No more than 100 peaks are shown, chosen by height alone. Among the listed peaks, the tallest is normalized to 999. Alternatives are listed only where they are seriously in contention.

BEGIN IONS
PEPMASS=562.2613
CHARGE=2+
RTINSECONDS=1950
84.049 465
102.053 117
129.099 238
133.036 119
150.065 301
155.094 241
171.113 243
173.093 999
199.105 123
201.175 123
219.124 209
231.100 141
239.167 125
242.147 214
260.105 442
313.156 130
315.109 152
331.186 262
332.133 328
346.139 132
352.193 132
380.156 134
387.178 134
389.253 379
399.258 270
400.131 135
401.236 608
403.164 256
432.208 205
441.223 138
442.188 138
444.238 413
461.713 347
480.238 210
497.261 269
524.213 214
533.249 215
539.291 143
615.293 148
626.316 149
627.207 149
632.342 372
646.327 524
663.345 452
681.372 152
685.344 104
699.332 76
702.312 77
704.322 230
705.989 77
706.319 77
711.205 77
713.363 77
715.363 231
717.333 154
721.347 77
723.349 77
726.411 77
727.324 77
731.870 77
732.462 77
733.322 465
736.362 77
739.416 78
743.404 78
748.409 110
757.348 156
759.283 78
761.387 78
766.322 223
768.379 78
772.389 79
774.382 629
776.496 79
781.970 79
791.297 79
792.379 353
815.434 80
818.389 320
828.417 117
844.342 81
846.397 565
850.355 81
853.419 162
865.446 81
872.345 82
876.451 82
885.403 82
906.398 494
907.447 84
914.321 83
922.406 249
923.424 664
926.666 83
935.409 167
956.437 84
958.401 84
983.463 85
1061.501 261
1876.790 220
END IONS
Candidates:
- AEMAKSDLQM [firm, 99%]
Theoretical neutral mass: 1122.5049 Da
Cleavages seen: 5 of 9
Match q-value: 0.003
Taxon: Homo sapiens
Neutral mass: 1122.508 Da
Order not shown by the fragments: A1-E2, K5-D7, Q9-M10
Fragment matches: a2 173.093, y8 923.424, y7-H2O 774.382, b8 846.397, y8-NH3 906.398, b7 733.322, y2-H2O 260.105, y7 792.379, b3 332.133, b4 403.164, y6-NH3 704.322, Imm-E 102.053, b9-H2O 956.437, y6 721.347

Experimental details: In terms of species, the sample is from Homo sapiens. The sample: strain: LCL 721.220; material: B-lymphoblast cell line; genotype: HLA-B*44:05 with tapasin; extract: MHC class I immunoaffinity purified peptides, acid eluted; fraction: 1. Measurement was carried out with no protease digestion. Source instrument: TripleTOF 5600.